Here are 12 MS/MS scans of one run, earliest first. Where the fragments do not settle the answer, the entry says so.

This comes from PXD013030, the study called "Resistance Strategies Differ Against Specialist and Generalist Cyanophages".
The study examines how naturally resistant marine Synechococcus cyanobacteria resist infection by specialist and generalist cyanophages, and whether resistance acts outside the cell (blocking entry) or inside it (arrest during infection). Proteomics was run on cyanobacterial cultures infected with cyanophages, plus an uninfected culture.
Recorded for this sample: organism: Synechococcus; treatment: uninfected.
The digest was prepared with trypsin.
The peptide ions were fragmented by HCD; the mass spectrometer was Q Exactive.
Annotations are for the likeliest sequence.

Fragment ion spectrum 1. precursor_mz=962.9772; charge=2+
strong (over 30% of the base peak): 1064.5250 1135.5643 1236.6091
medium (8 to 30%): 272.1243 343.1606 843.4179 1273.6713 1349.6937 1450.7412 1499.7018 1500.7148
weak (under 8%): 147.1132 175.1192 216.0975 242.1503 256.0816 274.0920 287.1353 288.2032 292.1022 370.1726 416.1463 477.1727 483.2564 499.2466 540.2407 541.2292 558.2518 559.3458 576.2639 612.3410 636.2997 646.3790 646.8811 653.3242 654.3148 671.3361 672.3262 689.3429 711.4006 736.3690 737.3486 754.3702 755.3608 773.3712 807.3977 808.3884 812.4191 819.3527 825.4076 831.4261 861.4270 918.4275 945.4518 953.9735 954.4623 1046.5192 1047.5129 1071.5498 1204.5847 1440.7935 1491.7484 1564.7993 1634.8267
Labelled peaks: 147.1132 is y(1) | 559.3458 is y(5) | 1064.5250 is y(9) | 1135.5643 is y(10) | 1236.6091 is y(11) | 1349.6937 is y(12) | 1450.7412 is y(13) | 1564.7993 is y(14) | 576.2639 is b(6) | 689.3429 is b(7) | 861.4270 is b(9) | 1046.5192 is y(9)-H2O | 1047.5129 is y(9)-NH3 | 272.1243 is b(3)-H2O | 343.1606 is b(4)-H2O | 558.2518 is b(6)-H2O | 671.3361 is b(7)-H2O | 672.3262 is b(7)-NH3 | 773.3712 is b(8)-NH3 | 843.4179 is b(9)-H2O | 953.9735 is p-H2O 2+ | 954.4623 is p-NH3 2+ | 216.0975 is internal NT | 287.1353 is internal TAN
Candidate: STTANTLTAP(+15.99)YNDLEAVK - 0.35; else other - 0.65

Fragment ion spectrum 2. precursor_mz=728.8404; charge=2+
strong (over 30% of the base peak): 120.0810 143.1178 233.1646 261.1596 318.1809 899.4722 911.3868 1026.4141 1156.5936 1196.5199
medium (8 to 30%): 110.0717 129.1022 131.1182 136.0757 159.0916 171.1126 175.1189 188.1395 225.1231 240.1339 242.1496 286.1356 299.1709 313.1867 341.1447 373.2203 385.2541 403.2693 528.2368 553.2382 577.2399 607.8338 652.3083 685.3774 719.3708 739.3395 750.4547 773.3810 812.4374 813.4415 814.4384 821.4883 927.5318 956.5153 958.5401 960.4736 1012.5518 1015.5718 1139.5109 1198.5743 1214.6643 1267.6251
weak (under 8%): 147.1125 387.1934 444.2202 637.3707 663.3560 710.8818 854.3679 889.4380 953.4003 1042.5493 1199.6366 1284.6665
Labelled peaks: 175.1189 is y(1) | 553.2382 is y(4) | 652.3083 is y(5) | 739.3395 is y(6) | 854.3679 is y(7) | 911.3868 is y(8) | 1026.4141 is y(9) | 1196.5199 is y(11) | 261.1596 is b(2) | 318.1809 is b(3) | 233.1646 is a(2) | 143.1178 is internal IG-CO | 171.1126 is internal IG | 120.0810 is imm(F)
Candidate: FIGLDGDSVTM(+31.99)NR - 0.85; else other - 0.15
Intensity explained: 48%; Order not shown by the fragments: F1-I2, T10-N12

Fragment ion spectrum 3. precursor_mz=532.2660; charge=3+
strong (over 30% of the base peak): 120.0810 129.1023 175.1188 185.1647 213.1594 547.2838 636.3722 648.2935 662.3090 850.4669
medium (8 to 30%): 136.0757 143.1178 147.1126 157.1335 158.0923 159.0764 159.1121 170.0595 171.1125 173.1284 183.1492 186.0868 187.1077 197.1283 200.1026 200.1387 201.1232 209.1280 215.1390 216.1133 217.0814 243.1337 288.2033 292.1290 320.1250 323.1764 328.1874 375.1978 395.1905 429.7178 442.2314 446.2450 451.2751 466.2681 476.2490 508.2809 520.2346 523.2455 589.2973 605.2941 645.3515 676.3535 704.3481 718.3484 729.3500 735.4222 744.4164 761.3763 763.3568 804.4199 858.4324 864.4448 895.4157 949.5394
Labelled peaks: 175.1188 is y(1) | 375.1978 is y(3) | 476.2490 is y(4) | 547.2838 is y(5) | 662.3090 is y(6) | 763.3568 is y(7) | 243.1337 is b(2) | 442.2314 is b(4) | 589.2973 is b(5) | 158.0923 is y(1)-NH3 | 858.4324 is y(8)-H2O | 429.7178 is y(8)-H2O 2+ | 215.1390 is a(2) | 120.0810 is imm(F)
Candidate: LEQAFELTDATAER with an M+1 precursor - 0.99
Intensity explained: 28%; Order not shown by the fragments: L1-E2, Q3-A4, E6-L7, A12-E13

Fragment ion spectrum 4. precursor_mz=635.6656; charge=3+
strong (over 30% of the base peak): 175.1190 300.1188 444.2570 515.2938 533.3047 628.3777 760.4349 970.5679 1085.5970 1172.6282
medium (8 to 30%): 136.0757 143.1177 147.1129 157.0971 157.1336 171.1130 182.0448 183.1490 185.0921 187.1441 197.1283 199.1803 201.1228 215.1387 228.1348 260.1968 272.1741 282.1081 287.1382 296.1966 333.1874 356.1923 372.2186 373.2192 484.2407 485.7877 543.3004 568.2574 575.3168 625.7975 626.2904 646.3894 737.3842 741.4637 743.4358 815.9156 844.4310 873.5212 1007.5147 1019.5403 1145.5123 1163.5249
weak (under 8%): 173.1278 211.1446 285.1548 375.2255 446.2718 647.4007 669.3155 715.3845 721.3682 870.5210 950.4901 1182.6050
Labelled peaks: 175.1190 is y(1) | 373.2192 is y(3) | 444.2570 is y(4) | 515.2938 is y(5) | 741.4637 is y(7) | 215.1387 is b(2) | 1163.5249 is b(11) | 356.1923 is y(3)-NH3 | 197.1283 is b(2)-H2O | 296.1966 is b(3)-H2O | 1145.5123 is b(11)-H2O | 187.1441 is a(2)
Candidate: LTVVNTGSDM(+15.99)ELLAAPTR with an M+1 precursor - 0.90
Intensity explained: 25%; Order not shown by the fragments: L1-T2, V3-E11, P16-T17

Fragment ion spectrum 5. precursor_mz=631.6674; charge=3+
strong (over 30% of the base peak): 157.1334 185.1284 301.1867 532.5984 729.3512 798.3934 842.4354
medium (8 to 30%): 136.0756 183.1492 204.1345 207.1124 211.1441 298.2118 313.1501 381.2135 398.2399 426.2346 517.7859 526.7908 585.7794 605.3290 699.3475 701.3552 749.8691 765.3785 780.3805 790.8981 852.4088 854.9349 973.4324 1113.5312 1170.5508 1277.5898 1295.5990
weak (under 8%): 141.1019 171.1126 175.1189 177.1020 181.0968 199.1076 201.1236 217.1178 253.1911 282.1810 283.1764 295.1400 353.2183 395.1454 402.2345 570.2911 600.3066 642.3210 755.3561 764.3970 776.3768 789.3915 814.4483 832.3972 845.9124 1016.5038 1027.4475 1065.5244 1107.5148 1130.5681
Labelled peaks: none
Candidate: not identified

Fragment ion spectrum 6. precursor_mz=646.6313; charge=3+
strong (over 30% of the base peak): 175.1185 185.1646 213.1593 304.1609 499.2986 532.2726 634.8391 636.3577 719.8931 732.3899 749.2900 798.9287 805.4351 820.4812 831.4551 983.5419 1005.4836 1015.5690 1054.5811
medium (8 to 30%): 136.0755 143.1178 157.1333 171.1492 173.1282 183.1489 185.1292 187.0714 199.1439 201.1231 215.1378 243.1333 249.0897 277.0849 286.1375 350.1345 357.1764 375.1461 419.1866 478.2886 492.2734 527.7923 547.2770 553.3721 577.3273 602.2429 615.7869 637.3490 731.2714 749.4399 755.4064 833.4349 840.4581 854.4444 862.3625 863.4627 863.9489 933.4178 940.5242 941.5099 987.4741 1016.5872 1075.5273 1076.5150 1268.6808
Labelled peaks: 175.1185 is y(1) | 304.1609 is y(2) | 419.1866 is y(3) | 532.2726 is y(4) | 732.3899 is y(6) | 833.4349 is y(7) | 1005.4836 is y(9) | 1076.5150 is y(10) | 862.3625 is b(7) | 987.4741 is y(9)-H2O | 731.2714 is b(6)-H2O | 357.1764 is internal LAGD | 136.0755 is imm(Y)
Candidate: YSTYAM(+31.99)LAGDTSILDER - 0.85; else other - 0.15
Intensity explained: 24%; Order not shown by the fragments: Y1-L7, G9-D10, S12-I13

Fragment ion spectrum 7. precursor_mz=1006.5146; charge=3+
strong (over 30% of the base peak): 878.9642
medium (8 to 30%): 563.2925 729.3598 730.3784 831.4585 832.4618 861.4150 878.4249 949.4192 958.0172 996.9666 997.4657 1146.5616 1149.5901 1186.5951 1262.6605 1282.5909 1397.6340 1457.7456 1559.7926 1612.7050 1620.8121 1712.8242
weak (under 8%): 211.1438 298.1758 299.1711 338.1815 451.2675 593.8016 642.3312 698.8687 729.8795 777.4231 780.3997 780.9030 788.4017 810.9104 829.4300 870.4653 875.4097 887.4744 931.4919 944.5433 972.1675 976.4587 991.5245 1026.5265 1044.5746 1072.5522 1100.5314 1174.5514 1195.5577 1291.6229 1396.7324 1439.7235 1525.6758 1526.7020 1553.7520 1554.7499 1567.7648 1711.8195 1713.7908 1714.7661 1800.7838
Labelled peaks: 875.4097 is y(9) | 976.4587 is y(10) | 1146.5616 is y(12) | 1457.7456 is y(15) | 1620.8121 is y(16) | 810.9104 is y(16) 2+ | 563.2925 is b(5) | 788.4017 is b(7) | 887.4744 is b(8) | 1072.5522 is b(10) | 1186.5951 is b(11) | 593.8016 is b(11) 2+ | 642.3312 is b(12) 2+ | 1396.7324 is b(13) | 698.8687 is b(13) 2+ | 1559.7926 is b(14) | 780.3997 is b(14) 2+ | 1439.7235 is y(15)-H2O | 780.9030 is b(14) 2+ iso1
Candidate: RTAAYPQVGQNPIYPTLGLTGEAGEVADK with an M+1 precursor - 0.90
Intensity explained: 28%; Order not shown by the fragments: R1-Y5, P6-Q7, G9-Q10, P15-L17, G18-L19, G21-K29

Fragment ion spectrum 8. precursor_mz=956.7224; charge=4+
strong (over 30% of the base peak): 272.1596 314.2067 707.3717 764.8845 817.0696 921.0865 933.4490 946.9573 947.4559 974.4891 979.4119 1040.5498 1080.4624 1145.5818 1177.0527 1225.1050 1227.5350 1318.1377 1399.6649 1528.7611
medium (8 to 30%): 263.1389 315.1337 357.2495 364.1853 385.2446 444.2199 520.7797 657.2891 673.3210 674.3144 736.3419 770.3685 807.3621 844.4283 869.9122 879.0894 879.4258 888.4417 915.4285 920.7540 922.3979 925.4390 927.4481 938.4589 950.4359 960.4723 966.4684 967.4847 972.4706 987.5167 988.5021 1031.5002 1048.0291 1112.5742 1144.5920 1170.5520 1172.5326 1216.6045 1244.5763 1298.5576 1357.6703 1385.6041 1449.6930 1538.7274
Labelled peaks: 707.3717 is y(6) | 844.4283 is y(7) | 1040.5498 is y(9) | 520.7797 is y(9) 2+ | 974.4891 is y(18) 2+ | 1048.0291 is y(19) 2+ | 1225.1050 is y(22) 2+ | 817.0696 is y(22) 3+ | 1318.1377 is y(24) 2+ | 879.0894 is y(24) 3+ | 1399.6649 is y(25) 2+ | 933.4490 is y(25) 3+ | 966.4684 is y(26) 3+ | 314.2067 is b(3) | 364.1853 is internal TVY | 879.4258 is y(24) 3+ iso1
Candidate: TLVFSSTSTVYGEPEQFPLHEGMATAPVHPYAQTK with an M+3 precursor - 0.90
Intensity explained: 32%; Order not shown by the fragments: T1-V3, F4-T9, G12-E13, P14-Q16, P18-A26, P27-V28, P30-K35

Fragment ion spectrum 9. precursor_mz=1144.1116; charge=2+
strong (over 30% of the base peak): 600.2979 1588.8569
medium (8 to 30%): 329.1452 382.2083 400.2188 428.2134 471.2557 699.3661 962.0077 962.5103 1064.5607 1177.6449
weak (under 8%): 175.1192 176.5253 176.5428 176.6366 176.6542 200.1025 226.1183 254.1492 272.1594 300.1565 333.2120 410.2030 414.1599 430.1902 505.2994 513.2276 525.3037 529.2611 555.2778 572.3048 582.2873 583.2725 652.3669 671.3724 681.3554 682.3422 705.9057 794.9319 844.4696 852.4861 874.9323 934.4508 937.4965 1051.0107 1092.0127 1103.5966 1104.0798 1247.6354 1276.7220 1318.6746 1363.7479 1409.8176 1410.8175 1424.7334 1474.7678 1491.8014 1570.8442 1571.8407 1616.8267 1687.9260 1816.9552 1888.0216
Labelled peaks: 333.2120 is y(3) | 505.2994 is y(5) | 652.3669 is y(6) | 852.4861 is y(8) | 1064.5607 is y(10) | 1177.6449 is y(11) | 1276.7220 is y(12) | 1363.7479 is y(13) | 1491.8014 is y(14) | 1588.8569 is y(15) | 794.9319 is y(15) 2+ | 1687.9260 is y(16) | 844.4696 is y(16) 2+ | 1816.9552 is y(17) | 1888.0216 is y(18) | 272.1594 is b(2) | 400.2188 is b(3) | 471.2557 is b(4) | 600.2979 is b(5) | 699.3661 is b(6) | 1474.7678 is y(14)-NH3 | 1570.8442 is y(15)-H2O | 1571.8407 is y(15)-NH3 | 254.1492 is b(2)-H2O | 382.2083 is b(3)-H2O | 582.2873 is b(5)-H2O | 583.2725 is b(5)-NH3 | 681.3554 is b(6)-H2O | 682.3422 is b(6)-NH3 | 572.3048 is a(5) | 671.3724 is a(6) | 200.1025 is internal QA | 226.1183 is internal PQ | 300.1565 is internal AEV | 329.1452 is internal QAE | 428.2134 is internal QAEV | 430.1902 is internal TQAE | 525.3037 is internal PQSVL
Candidate: (+57.02)-LTQAEVPQSVLPDTVFTASVK - 0.65; else other - 0.35

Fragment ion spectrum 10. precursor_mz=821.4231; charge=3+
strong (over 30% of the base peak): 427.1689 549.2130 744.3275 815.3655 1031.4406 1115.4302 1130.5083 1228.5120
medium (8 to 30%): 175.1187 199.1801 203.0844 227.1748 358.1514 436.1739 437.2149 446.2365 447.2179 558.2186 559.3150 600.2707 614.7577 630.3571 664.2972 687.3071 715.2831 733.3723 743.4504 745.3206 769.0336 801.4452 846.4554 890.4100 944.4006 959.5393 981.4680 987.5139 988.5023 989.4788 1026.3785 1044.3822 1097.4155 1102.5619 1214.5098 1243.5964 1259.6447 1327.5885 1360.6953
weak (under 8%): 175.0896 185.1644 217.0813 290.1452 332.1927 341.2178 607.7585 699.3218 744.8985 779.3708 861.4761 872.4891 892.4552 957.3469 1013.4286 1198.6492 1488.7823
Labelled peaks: 733.3723 is y(7) | 846.4554 is y(8) | 959.5393 is y(9) | 1259.6447 is y(12) | 1360.6953 is y(13) | 890.4100 is b(8) | 989.4788 is b(9) | 1102.5619 is b(10)
Candidate: KAMLEDMAVLTN(+0.98)GQLITEDAGLK - 0.85; else other - 0.15
Intensity explained: 11%; Order not shown by the fragments: K1-A8, N12-Q14, T17-K23

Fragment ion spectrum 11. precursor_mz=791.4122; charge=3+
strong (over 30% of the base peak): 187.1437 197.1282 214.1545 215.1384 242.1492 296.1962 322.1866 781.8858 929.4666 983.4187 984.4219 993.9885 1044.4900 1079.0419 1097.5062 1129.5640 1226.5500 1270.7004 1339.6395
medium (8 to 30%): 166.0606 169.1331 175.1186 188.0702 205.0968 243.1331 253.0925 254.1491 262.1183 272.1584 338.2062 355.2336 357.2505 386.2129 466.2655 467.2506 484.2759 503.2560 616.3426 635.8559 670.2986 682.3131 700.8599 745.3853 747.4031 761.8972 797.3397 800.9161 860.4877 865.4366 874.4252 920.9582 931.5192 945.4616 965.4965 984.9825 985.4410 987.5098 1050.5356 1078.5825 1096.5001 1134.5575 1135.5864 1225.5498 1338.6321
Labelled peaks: 175.1186 is y(1) | 503.2560 is y(4) | 616.3426 is y(5) | 745.3853 is y(6) | 874.4252 is y(7) | 987.5098 is y(8) | 700.8599 is y(11) 2+ | 800.9161 is y(13) 2+ | 865.4366 is y(14) 2+ | 929.4666 is y(15) 2+ | 993.9885 is y(16) 2+ | 1050.5356 is y(17) 2+ | 1079.0419 is y(18) 2+ | 1129.5640 is y(19) 2+ | 215.1384 is b(2) | 272.1584 is b(3) | 920.9582 is y(15)-NH3 2+ | 984.9825 is y(16)-H2O 2+ | 197.1282 is b(2)-H2O | 254.1491 is b(3)-H2O | 187.1437 is a(2)
Candidate: LTGLEQESLRQELEELQAER with an M+1 precursor - 0.99
Intensity explained: 35%; Order not shown by the fragments: S8-L9, R10-E12, Q17-E19

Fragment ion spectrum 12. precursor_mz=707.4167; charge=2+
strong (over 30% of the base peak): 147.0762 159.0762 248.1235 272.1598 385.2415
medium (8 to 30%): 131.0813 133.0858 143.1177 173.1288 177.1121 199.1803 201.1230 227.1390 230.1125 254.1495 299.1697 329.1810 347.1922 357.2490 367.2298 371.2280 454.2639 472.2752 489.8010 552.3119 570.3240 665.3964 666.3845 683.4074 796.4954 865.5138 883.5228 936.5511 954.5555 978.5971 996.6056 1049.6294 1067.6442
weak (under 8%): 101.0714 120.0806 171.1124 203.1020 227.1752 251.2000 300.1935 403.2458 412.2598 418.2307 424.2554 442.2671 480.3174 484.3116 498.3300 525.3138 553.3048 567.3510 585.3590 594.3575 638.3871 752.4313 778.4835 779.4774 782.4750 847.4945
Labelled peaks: 147.0762 is y(2) | 248.1235 is y(3) | 347.1922 is y(4) | 418.2307 is y(5) | 159.0762 is b(2) | 272.1598 is b(3) | 385.2415 is b(4) | 442.2671 is b(5) | 570.3240 is b(6) | 683.4074 is b(7) | 796.4954 is b(8) | 883.5228 is b(9) | 996.6056 is b(10) | 1067.6442 is b(11) | 230.1125 is y(3)-H2O | 329.1810 is y(4)-H2O | 954.5555 is y(10)-H2O | 254.1495 is b(3)-H2O | 367.2298 is b(4)-H2O | 424.2554 is b(5)-H2O | 552.3119 is b(6)-H2O | 665.3964 is b(7)-H2O | 666.3845 is b(7)-NH3 | 778.4835 is b(8)-H2O | 865.5138 is b(9)-H2O | 978.5971 is b(10)-H2O | 1049.6294 is b(11)-H2O | 131.0813 is a(2) | 357.2490 is a(4) | 143.1177 is internal IG-CO | 171.1124 is internal IG | 173.1288 is internal LS-CO | 199.1803 is internal LI-CO | 201.1230 is internal LS | 227.1752 is internal LI | 299.1697 is internal IGQ | 371.2280 is internal SLAV | 101.0714 is imm(Q)
Candidate: SALIGQLLSLAVTGA - 0.99
Intensity explained: 79%; Order not shown by the fragments: S1-A2, G14-A15